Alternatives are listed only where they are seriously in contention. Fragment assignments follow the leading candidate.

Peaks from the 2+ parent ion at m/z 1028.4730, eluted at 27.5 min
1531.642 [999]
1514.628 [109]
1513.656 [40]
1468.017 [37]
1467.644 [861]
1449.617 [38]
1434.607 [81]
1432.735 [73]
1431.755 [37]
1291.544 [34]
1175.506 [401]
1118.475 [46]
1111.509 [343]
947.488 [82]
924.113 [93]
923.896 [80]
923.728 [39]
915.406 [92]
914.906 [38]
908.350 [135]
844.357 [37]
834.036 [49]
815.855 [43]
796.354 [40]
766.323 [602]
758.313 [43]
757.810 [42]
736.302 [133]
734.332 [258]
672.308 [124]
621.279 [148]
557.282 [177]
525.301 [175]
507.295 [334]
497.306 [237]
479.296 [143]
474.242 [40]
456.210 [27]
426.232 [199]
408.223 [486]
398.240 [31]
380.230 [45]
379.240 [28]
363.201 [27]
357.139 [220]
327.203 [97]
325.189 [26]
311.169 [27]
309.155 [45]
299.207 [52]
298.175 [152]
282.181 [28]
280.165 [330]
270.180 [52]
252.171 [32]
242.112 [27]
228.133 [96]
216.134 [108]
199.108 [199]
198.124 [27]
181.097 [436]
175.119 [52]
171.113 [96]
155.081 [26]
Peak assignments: y1 +R (175.119) | y4 +NAN (474.242) | y5 +M[+15.9949] (621.279) | y6 +D (736.302) | y8 +GD (908.350) | y10 +PL (1118.475) | y11 +G (1175.506) | y14 +GSD (1434.607) | y15 +P (1531.642) | y15 2+ (766.323) | y16 2+ +V (815.855) | y18 2+ +PT (914.906) | b3 +AGV (228.133) | b4 +P (325.189) | b5 +T (426.232) | b6 +V (525.301) | y6-CH4SO (672.308) | y8-CH4SO (844.357) | y11-CH4SO (1111.509) | y15-CH4SO (1467.644) | y15-NH3 (1514.628) | y15-NH3 2+ (757.810) | b5-H2O (408.223) | b6-H2O (507.295) | a5 (398.240) | a6 (497.306) | internal PG (155.081) | internal LG (171.113) | internal PT-H2O (181.097) | internal PT (199.108) | internal PGS (242.112) | internal VPT-H2O (280.165) | internal VPT (298.175) | internal PGSD (357.139) | y15-NH3 2+ iso1 (758.313)
Candidate peptides:
1. AGVPTVPGSDGPLGDDM[+15.9949]NANR 99%
Error: -0.6 ppm; Matched intensity: 79%; Protein match: Biotin carboxylase (accC, A0A2T9Q3M6); Position in protein: 126-146; Organism: Salmonella enterica; Observed mass: 2054.931 Da

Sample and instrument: The sample derives from Salmonella enterica subsp. enterica serovar Cerro. Enzyme used for proteolysis: trypsin. Which instrument? Q Exactive.